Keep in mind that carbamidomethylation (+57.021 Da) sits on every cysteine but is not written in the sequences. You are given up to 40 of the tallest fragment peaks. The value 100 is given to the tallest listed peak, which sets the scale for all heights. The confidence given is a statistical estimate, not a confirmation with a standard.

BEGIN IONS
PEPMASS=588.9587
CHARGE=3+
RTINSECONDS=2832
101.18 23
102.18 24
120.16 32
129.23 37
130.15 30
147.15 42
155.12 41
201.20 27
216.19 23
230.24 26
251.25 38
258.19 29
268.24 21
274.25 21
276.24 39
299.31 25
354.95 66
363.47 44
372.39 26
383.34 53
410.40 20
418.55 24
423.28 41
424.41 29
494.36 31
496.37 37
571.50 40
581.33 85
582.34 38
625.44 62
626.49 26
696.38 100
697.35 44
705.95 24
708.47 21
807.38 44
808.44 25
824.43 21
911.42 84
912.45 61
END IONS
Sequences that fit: {"[+26.0157]-LKDLETQSQDGTFEK": 0.85}
Error: -2.0 ppm | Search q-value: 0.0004 | Precursor neutral mass: 1763.854 Da | Order not shown by the fragments: L1-K2, T6-Q7, G11-T12
Matched peaks: 120.16 is F immonium | 129.23 is y1-H2O | 147.15 is y1 | 251.25 is b2-NH3 | 258.19 is y2-H2O | 268.24 is b2 | 276.24 is y2 | 383.34 is b3 | 423.28 is y3 | 496.37 is b4 | 581.33 is y5 | 582.34 is y5 iso1 | 625.44 is b5 | 626.49 is b5 iso1 | 696.38 is y6 | 697.35 is y6 iso1 | 708.47 is b6-H2O | 824.43 is y7 | 911.42 is y8 | 912.45 is y8 iso1

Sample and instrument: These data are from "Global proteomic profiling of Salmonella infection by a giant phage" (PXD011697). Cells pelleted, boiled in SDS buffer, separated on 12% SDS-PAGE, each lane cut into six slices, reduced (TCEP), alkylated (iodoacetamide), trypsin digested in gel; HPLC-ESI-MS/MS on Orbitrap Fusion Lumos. Experimental condition: organism: Salmonella enterica serovar Typhimurium; material: cells; medium: M9CA medium with glucose. Protein digestion was performed with trypsin. The spectra were recorded on Orbitrap Fusion Lumos. MS2 resolution: low (0.5 m/z tolerance).